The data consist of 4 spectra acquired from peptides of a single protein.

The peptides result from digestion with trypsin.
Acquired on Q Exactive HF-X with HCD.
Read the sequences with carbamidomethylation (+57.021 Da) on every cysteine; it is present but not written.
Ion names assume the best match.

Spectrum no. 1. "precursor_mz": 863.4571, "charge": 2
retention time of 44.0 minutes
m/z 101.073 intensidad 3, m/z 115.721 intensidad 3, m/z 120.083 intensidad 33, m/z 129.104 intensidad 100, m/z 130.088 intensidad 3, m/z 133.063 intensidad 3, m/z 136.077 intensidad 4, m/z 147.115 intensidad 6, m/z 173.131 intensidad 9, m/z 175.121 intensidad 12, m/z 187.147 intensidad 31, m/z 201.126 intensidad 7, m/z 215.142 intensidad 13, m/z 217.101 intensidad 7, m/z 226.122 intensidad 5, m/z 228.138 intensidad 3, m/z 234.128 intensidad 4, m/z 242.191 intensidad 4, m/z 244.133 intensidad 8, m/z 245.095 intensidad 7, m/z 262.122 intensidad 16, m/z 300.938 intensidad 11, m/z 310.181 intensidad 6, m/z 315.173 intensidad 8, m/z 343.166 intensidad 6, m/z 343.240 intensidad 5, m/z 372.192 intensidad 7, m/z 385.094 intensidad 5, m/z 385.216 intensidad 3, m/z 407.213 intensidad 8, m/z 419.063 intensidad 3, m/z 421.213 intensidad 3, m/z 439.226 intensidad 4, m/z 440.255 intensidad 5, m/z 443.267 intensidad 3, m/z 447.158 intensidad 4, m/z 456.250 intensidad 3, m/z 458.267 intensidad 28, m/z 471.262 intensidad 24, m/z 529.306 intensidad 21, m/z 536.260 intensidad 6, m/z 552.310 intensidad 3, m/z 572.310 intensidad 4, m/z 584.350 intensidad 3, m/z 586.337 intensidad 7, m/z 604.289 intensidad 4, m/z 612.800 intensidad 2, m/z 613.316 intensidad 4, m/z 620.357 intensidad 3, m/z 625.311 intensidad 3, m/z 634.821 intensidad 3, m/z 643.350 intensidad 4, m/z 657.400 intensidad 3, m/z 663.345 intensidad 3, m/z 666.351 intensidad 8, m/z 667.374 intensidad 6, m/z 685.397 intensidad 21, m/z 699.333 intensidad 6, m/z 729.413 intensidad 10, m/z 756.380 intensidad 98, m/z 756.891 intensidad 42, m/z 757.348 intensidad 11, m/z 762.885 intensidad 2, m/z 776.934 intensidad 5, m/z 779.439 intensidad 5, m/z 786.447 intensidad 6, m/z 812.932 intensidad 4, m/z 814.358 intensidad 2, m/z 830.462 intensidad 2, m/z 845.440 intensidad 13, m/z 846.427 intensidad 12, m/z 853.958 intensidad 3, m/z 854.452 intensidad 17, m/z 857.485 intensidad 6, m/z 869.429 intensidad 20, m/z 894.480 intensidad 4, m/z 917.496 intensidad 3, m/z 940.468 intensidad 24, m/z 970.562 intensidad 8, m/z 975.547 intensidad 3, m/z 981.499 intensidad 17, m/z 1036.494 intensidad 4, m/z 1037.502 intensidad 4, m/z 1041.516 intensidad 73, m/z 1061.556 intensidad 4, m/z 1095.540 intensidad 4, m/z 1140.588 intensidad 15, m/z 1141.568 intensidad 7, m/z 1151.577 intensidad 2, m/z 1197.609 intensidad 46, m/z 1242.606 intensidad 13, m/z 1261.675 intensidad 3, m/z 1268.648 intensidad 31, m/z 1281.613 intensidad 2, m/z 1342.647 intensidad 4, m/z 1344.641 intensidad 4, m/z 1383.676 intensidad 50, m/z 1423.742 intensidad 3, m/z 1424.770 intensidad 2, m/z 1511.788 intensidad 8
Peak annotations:
* 175.12 = y1
* 407.21 = y3
* 536.26 = y4
* 869.43 = y7
* 940.47 = y8
* 1041.52 = y9
* 1140.59 = y10
* 1197.61 = y11
* 1268.65 = y12
* 634.82 = y12++
* 1383.68 = y13
* 812.93 = y15++
* 215.14 = b2
* 343.24 = b3
* 458.27 = b4
* 529.31 = b5
* 685.40 = b7
* 786.45 = b8
* 857.49 = b9
* 970.56 = b10
* 440.26 = b4-H2O
* 385.22 = b8-NH3++
* 187.15 = a2
* 657.40 = a7
* 854.45 = p-H2O++
* 173.13 = int(VT-CO)
* 201.13 = int(VT)
* 228.14 = int(AGV)
* 242.19 = int(LK)
* 244.13 = int(KD)
* 315.17 = int(KDA)
* 343.17 = int(DAGV)
* 372.19 = int(KDAG)
* 136.08 = imm Y
Sequence: TLKDAGVTAIGYETMR
Reliability: 0.99
Also possible: none found

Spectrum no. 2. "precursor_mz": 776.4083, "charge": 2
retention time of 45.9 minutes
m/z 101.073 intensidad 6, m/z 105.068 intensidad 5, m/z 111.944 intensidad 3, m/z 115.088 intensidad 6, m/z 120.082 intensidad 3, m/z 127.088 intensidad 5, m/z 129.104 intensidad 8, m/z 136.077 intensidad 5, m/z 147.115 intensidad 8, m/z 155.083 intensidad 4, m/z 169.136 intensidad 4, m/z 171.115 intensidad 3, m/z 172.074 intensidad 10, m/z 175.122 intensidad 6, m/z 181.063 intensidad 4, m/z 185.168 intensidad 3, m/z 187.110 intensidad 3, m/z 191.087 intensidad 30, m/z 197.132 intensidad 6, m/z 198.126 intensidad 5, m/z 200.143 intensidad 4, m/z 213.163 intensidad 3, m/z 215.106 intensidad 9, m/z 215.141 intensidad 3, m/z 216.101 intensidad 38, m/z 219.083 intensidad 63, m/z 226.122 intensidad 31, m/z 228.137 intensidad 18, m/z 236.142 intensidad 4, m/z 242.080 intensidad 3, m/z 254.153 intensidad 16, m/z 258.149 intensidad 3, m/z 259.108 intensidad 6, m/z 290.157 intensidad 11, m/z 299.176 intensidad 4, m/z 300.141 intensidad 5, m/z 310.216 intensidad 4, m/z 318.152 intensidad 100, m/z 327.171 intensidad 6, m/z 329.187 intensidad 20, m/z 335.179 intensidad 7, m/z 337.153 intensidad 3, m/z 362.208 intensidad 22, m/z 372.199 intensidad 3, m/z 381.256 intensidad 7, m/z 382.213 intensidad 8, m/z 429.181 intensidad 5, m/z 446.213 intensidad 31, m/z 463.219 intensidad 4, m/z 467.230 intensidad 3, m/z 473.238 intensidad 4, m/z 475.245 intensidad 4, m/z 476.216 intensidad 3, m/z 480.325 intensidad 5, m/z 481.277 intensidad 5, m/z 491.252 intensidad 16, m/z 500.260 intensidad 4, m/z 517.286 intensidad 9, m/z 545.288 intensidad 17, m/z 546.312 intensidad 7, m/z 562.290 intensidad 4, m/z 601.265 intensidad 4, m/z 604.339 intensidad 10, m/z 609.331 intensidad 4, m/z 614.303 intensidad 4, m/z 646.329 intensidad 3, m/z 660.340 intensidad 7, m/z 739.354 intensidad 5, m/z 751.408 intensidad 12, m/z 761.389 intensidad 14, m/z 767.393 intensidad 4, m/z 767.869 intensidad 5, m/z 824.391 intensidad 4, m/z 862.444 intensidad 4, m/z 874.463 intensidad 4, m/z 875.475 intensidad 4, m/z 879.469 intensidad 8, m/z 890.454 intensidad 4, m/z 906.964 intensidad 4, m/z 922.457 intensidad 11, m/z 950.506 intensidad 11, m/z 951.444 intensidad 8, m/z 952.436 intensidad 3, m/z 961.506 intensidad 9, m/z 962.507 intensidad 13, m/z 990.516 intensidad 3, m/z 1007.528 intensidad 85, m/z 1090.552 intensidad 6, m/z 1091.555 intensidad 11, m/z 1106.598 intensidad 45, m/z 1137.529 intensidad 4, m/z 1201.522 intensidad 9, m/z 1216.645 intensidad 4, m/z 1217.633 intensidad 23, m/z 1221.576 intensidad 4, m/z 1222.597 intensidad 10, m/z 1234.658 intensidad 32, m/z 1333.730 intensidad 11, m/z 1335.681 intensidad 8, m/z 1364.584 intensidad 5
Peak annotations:
* 147.12 = y1
* 362.21 = y3
* 491.25 = y4
* 604.34 = y5
* 751.41 = y6
* 879.47 = y7
* 950.51 = y8
* 1007.53 = y9
* 1106.60 = y10
* 1234.66 = y11
* 1333.73 = y12
* 219.08 = b2
* 318.15 = b3
* 446.21 = b4
* 129.10 = y1-H2O
* 258.15 = y2-NH3
* 473.24 = y4-H2O
* 862.44 = y7-NH3
* 545.29 = y10-NH3++
* 1216.65 = y11-H2O
* 1217.63 = y11-NH3
* 155.08 = b2-CH4SO
* 254.15 = b3-CH4SO
* 300.14 = b3-H2O
* 382.21 = b4-CH4SO
* 429.18 = b4-NH3
* 191.09 = a2
* 290.16 = a3
* 767.39 = p-H2O++
* 171.12 = int(AV)
* 200.14 = int(VQ-CO)
* 216.10 = int(SQ)
* 228.14 = int(VQ)
* 299.18 = int(AVQ)
* 101.07 = imm Q
* 120.08 = imm F
Sequence: M[+15.9949]AVQVGAQFLESQK
Reliability: 0.99
Also possible: none found

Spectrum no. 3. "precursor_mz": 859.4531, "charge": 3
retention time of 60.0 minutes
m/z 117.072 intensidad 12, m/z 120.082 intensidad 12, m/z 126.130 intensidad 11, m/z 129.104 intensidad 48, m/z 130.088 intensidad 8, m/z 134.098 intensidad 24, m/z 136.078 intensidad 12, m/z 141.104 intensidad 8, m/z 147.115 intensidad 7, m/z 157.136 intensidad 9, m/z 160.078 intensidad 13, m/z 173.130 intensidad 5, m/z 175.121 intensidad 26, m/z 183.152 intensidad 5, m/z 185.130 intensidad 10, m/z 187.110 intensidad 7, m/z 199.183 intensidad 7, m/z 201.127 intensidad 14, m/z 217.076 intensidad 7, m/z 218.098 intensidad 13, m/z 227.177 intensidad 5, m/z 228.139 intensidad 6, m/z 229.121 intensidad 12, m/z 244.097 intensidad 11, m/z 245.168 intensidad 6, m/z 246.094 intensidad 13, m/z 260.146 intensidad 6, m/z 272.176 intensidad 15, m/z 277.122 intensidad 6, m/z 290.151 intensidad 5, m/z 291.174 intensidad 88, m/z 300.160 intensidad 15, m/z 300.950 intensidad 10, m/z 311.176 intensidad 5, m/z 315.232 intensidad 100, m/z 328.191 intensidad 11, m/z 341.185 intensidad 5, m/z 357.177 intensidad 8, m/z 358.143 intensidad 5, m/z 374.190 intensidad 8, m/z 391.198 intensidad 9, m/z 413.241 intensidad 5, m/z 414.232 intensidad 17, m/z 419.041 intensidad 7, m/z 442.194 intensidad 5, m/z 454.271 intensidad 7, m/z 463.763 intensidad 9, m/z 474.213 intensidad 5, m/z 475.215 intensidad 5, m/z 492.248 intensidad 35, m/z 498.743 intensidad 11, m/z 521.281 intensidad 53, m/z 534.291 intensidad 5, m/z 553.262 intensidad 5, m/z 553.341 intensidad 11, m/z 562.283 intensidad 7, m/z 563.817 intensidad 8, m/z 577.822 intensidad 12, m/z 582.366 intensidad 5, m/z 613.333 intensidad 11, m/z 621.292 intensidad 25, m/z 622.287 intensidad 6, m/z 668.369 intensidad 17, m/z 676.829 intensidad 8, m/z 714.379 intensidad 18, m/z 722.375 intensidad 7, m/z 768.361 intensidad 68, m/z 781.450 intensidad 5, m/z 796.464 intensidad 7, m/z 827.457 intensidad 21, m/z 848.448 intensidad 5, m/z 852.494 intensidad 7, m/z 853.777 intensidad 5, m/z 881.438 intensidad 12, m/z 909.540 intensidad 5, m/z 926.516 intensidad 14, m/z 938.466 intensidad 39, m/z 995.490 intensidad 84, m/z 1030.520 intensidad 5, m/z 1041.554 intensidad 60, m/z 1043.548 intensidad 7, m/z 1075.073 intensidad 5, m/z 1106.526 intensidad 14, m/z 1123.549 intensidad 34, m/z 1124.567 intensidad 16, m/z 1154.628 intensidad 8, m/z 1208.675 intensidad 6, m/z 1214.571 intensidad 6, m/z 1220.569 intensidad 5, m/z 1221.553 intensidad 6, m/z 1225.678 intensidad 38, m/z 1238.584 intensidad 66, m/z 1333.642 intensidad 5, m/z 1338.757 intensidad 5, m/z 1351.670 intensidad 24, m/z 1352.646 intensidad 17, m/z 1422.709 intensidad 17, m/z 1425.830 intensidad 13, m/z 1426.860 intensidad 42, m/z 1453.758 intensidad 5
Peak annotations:
* 175.12 = y1
* 290.15 = y2
* 391.20 = y3
* 492.25 = y4
* 621.29 = y5
* 768.36 = y6
* 881.44 = y7
* 938.47 = y8
* 995.49 = y9
* 1123.55 = y10
* 562.28 = y10++
* 1238.58 = y11
* 1351.67 = y12
* 1422.71 = y13
* 246.09 = b2
* 374.19 = b3
* 714.38 = b7
* 827.46 = b8
* 414.23 = b8++
* 926.52 = b9
* 463.76 = b9++
* 1041.55 = b10
* 521.28 = b10++
* 1154.63 = b11
* 577.82 = b11++
* 1225.68 = b12
* 613.33 = b12++
* 1338.76 = b13
* 848.45 = b17++
* 475.22 = y4-NH3
* 1106.53 = y10-NH3
* 1220.57 = y11-H2O
* 1221.55 = y11-NH3
* 1333.64 = y12-H2O
* 218.10 = a2
* 853.78 = p-NH3+++
* 157.14 = int(IA-CO)
* 185.13 = int(IA)
* 187.11 = int(SV)
* 201.13 = int(DI-CO)
* 228.14 = int(GGI)
* 229.12 = int(DI)
* 244.10 = int(DQ)
* 260.15 = int(MK)
* 277.12 = int(FE)
* 300.16 = int(DIA)
* 328.19 = int(LVD)
* 341.19 = int(PGSV)
* 358.14 = int(DQGG)
* 413.24 = int(DIAI)
* 454.27 = int(PGSVL)
* 553.34 = int(PGSVLV)
* 120.08 = imm F
Sequence: NMKPGSVLVDIAIDQGGIFETTDR
Reliability: 0.99
Also possible: none found

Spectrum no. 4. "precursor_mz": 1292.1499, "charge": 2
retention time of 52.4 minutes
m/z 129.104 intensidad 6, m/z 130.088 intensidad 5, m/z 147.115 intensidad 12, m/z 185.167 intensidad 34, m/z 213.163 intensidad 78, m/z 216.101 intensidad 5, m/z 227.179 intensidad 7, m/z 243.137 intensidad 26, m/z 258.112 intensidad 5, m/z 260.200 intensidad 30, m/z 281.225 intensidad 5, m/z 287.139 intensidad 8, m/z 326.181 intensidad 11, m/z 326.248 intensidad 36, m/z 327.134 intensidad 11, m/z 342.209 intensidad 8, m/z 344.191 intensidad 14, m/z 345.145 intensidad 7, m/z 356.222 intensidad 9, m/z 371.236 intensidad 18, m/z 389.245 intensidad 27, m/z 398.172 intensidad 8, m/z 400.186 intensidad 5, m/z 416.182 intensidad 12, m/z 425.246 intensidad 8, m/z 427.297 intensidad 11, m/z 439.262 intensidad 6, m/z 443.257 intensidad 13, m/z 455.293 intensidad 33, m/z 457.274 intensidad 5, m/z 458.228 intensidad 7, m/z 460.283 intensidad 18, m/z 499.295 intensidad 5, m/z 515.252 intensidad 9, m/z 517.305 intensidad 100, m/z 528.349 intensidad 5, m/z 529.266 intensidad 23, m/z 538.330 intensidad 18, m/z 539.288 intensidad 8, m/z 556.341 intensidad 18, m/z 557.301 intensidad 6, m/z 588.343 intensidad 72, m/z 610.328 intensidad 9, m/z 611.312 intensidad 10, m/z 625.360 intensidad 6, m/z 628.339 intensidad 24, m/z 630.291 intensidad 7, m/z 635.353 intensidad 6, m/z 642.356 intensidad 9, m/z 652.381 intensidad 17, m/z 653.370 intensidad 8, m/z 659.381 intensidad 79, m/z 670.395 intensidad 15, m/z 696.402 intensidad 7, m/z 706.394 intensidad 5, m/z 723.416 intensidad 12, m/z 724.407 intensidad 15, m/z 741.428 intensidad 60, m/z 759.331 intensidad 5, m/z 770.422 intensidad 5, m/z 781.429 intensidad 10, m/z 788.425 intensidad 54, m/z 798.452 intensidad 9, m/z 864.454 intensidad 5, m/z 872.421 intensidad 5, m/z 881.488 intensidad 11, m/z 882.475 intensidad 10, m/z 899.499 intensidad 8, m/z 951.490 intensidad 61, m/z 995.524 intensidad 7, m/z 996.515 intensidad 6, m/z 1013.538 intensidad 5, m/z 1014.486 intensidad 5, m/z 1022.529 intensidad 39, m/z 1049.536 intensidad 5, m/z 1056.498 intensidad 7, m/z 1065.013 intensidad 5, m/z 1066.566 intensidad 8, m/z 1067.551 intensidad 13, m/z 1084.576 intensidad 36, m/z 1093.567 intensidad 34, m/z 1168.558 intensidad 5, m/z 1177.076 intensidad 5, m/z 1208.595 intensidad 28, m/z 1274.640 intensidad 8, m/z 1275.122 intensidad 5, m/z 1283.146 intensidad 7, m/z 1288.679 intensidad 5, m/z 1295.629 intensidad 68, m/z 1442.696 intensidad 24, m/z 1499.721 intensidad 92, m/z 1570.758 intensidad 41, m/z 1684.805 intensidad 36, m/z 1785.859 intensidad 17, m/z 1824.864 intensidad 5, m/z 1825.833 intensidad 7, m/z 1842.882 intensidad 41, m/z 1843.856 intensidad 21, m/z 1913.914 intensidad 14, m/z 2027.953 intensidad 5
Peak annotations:
* 147.12 = y1
* 260.20 = y2
* 389.25 = y3
* 460.28 = y4
* 517.31 = y5
* 588.34 = y6
* 659.38 = y7
* 788.43 = y8
* 951.49 = y9
* 1022.53 = y10
* 1093.57 = y11
* 1208.60 = y12
* 1295.63 = y13
* 1442.70 = y14
* 1499.72 = y15
* 1570.76 = y16
* 1684.81 = y17
* 1785.86 = y18
* 1842.88 = y19
* 1913.91 = y20
* 2027.95 = y21
* 1014.49 = y21++
* 1065.01 = y22++
* 213.16 = b2
* 326.25 = b3
* 455.29 = b4
* 556.34 = b5
* 741.43 = b7
* 798.45 = b8
* 899.50 = b9
* 1013.54 = b10
* 1084.58 = b11
* 1288.68 = b13
* 129.10 = y1-H2O
* 130.09 = y1-NH3
* 371.24 = y3-H2O
* 443.26 = y4-NH3
* 499.30 = y5-H2O
* 642.36 = y7-NH3
* 770.42 = y8-H2O
* 1824.86 = y19-H2O
* 1825.83 = y19-NH3
* 1056.50 = y22-NH3++
* 1177.08 = y24-H2O++
* 538.33 = b5-H2O
* 652.38 = b6-H2O
* 723.42 = b7-H2O
* 881.49 = b9-H2O
* 882.48 = b9-NH3
* 995.52 = b10-H2O
* 996.52 = b10-NH3
* 1066.57 = b11-H2O
* 1067.55 = b11-NH3
* 185.17 = a2
* 427.30 = a4
* 528.35 = a5
* 1283.15 = p-H2O++
* 216.10 = int(TN)
* 227.18 = int(II)
* 243.14 = int(IE)
* 258.11 = int(DAA)
* 287.14 = int(TNA)
* 327.13 = int(ETN-H2O)
* 345.15 = int(ETN)
* 356.22 = int(IIE)
* 416.18 = int(ETNA)
* 457.27 = int(IIET)
* 458.23 = int(IETN)
Sequence: VIIETNAGTNAGFSDAAYEAAGAEIK
Reliability: 0.99
Also possible: none found

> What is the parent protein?
Alanine dehydrogenase (ald, A0AAW9JKQ8, Carnobacterium maltaromaticum).

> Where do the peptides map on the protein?
VIIETNAGTNAGFSDAAYEAAGAEIK (33-58), TLKDAGVTAIGYETMR (105-120), MAVQVGAQFLESQK (139-152), NMKPGSVLVDIAIDQGGIFETTDR (256-279).

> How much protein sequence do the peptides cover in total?
That is 80 of 370 residues, so 22%.